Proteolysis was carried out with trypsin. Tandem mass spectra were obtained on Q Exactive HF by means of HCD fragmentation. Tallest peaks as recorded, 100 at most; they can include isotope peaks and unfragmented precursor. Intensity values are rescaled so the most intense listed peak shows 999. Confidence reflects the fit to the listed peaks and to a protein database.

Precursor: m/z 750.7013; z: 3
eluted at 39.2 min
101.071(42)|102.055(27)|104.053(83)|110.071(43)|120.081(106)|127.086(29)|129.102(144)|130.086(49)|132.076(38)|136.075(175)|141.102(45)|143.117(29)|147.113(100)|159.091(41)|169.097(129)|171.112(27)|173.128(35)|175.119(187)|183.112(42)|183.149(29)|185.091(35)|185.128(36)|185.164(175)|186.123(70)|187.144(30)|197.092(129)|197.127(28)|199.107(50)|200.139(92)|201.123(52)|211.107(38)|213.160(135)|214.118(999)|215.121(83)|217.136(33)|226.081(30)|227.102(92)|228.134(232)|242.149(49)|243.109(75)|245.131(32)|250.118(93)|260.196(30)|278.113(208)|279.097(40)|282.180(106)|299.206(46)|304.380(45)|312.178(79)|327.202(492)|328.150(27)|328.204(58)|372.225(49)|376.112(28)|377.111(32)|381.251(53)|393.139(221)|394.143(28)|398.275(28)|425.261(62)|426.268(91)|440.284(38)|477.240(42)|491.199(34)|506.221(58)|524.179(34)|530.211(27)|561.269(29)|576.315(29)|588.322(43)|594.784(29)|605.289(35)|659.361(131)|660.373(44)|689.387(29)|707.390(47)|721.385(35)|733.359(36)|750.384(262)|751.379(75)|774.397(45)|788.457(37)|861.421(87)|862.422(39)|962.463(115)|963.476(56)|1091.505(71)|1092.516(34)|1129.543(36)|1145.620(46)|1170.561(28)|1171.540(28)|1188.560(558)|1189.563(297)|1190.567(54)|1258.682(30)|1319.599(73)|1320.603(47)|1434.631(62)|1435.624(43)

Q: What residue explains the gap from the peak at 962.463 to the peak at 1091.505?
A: The match is glutamate (E): gap 129.042, residue mass 129.043.

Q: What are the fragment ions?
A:
* 214.118 = b2
* 1188.560 = y10
* 327.202 = b3
* 1189.563 = y10 13C
* 228.134 = internal NI
* 393.139 = internal NYD
* 278.113 = internal NY
* 175.119 = y1
* 136.075 = immonium Y
* 185.164 = internal IV-CO
* 213.160 = internal IV
* 659.361 = y5
* 197.092 = b2-NH3
* 962.463 = y8
* 250.118 = internal NY-CO
* 200.139 = internal NI-CO
* 227.102 = internal PE
* 426.268 = b4
* 861.421 = y7
* 104.053 = immonium M
* 215.121 = b2 13C
* 312.178 = y2
* 1319.599 = y11
* 1091.505 = y9
* 186.123 = a2
* 425.261 = y3
* 1434.631 = y12
* 506.221 = internal INYD
* 328.204 = b3 13C
* 1190.567 = y10 13C2
* 199.107 = internal PE-CO
* 1320.603 = y11 13C
* 299.206 = a3
* 774.397 = y6
* 1435.624 = y12 13C
* 588.322 = y4
* 110.071 = immonium H
* 279.097 = internal YD
* 862.422 = y7 13C
* 440.284 = internal NIVI
* 1092.516 = y9 13C
* 524.179 = internal NYDM
* 594.784 = y10^2
* 1170.561 = y10-H2O
* 1171.540 = y10-NH3
* 398.275 = a4
* 394.143 = internal NYD 13C
* 102.055 = immonium E
* 530.211 = internal PETSD
* 328.150 = internal PET

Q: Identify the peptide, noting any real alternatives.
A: VNIVINYDMPETSDAYLHR (99%)

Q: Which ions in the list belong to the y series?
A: y1, y2, y3, y4, y5, y6, y7, y8, y9, y10, y11 and y12.

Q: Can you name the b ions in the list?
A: b2, b3 and b4.